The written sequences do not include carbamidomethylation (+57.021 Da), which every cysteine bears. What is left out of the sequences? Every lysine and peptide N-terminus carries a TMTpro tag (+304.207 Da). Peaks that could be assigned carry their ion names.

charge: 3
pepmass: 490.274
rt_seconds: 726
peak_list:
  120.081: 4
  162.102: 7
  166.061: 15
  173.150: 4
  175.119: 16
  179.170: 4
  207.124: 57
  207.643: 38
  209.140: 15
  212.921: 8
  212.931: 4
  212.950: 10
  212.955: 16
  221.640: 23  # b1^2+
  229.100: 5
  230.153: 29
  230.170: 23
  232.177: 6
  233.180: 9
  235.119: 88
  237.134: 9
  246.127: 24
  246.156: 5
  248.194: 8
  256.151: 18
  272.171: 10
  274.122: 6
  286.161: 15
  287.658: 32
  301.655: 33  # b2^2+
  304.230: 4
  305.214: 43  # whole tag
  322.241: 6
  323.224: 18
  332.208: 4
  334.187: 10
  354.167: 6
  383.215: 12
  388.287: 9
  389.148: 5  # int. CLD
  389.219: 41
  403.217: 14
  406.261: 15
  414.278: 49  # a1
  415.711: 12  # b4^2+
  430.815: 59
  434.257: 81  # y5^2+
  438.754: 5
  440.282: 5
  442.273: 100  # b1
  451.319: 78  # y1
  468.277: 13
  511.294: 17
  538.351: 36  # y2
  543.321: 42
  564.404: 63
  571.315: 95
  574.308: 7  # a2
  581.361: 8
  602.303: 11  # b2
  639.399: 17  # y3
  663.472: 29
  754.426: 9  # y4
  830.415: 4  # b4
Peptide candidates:
* HCLDTSK | 99%
Modified residues: only the fixed ones; Share of listed intensity explained: 35%; Cleavages seen: 6 of 6; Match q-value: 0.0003; Organism: Rattus norvegicus; Measured neutral mass: 1467.800 Da; Stretches of unproven order: none

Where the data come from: Sample from Rattus norvegicus. Recorded for this sample: material: whole brain. The digesting enzyme was trypsin. Peptides were fragmented with HCD and the spectra were recorded on Orbitrap Fusion.